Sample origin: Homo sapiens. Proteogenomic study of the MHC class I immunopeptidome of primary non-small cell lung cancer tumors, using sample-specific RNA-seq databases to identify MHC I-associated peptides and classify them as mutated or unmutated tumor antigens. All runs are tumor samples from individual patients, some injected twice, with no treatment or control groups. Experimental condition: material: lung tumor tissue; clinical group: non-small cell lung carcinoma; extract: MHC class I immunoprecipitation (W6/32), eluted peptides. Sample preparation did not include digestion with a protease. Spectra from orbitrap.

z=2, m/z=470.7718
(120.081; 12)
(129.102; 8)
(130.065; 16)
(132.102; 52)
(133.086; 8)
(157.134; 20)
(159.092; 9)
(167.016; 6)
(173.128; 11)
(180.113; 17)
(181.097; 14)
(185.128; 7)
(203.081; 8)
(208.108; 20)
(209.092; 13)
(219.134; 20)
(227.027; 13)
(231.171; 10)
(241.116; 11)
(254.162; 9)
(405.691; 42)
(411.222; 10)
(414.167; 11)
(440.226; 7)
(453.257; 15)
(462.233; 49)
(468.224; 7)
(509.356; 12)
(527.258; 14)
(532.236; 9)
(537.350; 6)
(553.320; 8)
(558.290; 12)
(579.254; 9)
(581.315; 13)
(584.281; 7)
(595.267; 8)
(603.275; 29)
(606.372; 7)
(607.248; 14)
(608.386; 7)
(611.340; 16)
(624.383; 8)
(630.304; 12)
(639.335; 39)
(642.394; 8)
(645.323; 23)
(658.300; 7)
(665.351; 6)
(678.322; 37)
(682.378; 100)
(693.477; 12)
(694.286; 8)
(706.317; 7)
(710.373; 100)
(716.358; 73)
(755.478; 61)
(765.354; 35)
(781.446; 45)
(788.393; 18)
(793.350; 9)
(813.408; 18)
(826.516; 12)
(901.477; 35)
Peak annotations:
y1: 132.102
y2: 231.171
b2: 254.162
b5: 453.257
b6: 639.335
b7: 710.373
a6: 611.340
a7: 682.378
imm W: 159.092
Top candidate: RPGAAWAVL, 99%
Elemental formula: C44H69N13O10
Calculated mass: 939.5290 Da
Explained intensity: 27%
Backbone bonds with an ion: 5 of 8
Protein match: Signal peptide, CUB and EGF-like domain-containing protein 2 (SCUBE2, Q9NQ36)
Protein positions: 8-16
Species: Homo sapiens
Neutral mass: 939.529 Da